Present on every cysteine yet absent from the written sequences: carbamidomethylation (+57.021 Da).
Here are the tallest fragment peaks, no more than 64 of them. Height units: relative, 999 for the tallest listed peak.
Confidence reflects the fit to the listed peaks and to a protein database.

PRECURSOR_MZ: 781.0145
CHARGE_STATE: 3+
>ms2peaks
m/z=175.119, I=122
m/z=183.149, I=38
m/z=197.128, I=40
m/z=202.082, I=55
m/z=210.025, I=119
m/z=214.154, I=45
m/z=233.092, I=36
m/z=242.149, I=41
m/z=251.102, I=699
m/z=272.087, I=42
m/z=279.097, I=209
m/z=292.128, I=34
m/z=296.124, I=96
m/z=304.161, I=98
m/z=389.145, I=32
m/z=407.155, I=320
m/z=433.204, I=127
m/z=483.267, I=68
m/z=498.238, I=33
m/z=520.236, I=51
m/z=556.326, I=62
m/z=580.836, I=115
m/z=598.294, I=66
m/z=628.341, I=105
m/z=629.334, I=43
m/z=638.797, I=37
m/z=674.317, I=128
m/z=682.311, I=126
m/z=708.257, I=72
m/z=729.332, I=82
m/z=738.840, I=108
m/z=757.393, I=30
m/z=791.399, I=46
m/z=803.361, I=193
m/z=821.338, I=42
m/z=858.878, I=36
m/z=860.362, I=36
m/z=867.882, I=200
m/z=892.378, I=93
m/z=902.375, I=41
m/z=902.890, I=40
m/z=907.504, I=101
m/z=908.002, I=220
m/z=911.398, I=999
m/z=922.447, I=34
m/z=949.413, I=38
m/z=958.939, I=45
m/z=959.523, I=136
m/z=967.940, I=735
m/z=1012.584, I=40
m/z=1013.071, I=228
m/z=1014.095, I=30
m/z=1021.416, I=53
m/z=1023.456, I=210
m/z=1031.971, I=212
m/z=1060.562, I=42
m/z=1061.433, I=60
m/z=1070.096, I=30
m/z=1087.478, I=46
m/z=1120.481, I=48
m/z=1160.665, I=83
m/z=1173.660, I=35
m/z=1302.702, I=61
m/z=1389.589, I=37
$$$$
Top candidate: DYQLSEEEARVEALCDEER 99%
Modifications: only the fixed ones
Calculated monoisotopic mass: 2340.0176 Da
Precursor mass error: +1.7 ppm
Share of listed intensity explained: 67%
Cleavages seen: 16 of 18
Protein's organism: Mus musculus
Assignments:
y15²⁺	911.40
y16²⁺	967.94
a2	251.10
b3	407.16
y17²⁺	1031.97
y17-NH3²⁺	1023.46
b2	279.10
y14²⁺	867.88
y13²⁺	803.36
y11²⁺	674.32
y3	433.20
y1	175.12
y12²⁺	738.84
y2	304.16
y7	892.38
y5	708.26
y8	1021.42
b4	520.24
y9	1120.48
internal-QL-CO	214.15
y16-H2O²⁺	958.94
y6	821.34
internal-QL	242.15
y15-NH3²⁺	902.89
y10²⁺	638.80
y14-H2O²⁺	858.88
internal-YQ	292.13
b3-H2O	389.15

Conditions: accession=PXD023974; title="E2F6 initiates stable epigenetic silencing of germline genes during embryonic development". Organism: Mus musculus. Experimental condition: strain: E14TG2a embryonic stem cells; material: nuclear extract; genotype: control (no tagged E2F6); treatment: anti-HA immunoprecipitation. The experiment used Q Exactive Plus as its mass spectrometer.